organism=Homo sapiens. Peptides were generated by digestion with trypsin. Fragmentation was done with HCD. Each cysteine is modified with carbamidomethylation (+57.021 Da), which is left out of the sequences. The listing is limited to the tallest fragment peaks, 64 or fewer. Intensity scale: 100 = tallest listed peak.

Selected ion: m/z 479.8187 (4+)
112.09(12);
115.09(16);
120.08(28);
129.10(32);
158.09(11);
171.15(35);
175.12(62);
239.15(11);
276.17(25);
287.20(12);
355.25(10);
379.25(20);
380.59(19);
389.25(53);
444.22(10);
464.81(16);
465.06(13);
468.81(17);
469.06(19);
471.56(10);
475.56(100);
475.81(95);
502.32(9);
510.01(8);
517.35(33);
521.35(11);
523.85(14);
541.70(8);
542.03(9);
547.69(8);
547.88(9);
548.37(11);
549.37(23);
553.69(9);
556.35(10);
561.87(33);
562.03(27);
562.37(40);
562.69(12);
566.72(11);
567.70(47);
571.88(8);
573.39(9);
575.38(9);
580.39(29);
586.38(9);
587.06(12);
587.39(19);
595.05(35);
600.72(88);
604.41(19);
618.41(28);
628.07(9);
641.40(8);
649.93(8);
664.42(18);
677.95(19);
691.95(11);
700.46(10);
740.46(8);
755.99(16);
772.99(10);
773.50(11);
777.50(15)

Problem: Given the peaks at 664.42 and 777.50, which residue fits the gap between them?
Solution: The two peaks differ by 113.08; this matches leucine or isoleucine (L/I), residue mass 113.08.

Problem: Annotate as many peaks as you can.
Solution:
175.12 → y1+ +R
276.17 → y2+ +T
389.25 → y3+ +L
517.35 → y4+ +K
664.42 → y5+ +F
777.50 → y6+ +I
523.85 → y8++ +LR
580.39 → y9++ +I
521.35 → y12+++ +FVR
355.25 → b3+ +VVR
502.32 → b4+ +F
379.25 → b6++ +VR
380.59 → b9+++ +ILR
700.46 → b11++ +IF
510.01 → b12+++ +K
158.09 → y1-NH3+
571.88 → y9-NH3++
649.93 → y10-NH3++
772.99 → y12-NH3++
740.46 → b6-NH3+
561.87 → b9-NH3++
618.41 → b10-NH3++
691.95 → b11-NH3++
755.99 → b12-NH3++
171.15 → a2+
475.56 → p-NH3++++
112.09 → immonium R-NH3
120.08 → immonium F
475.81 → p-NH3++++ iso1
562.37 → b9-NH3++ iso1
773.50 → y12-NH3++ iso1

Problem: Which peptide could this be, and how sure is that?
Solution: VVRFVRILRIFKLTR (confidence 0.99)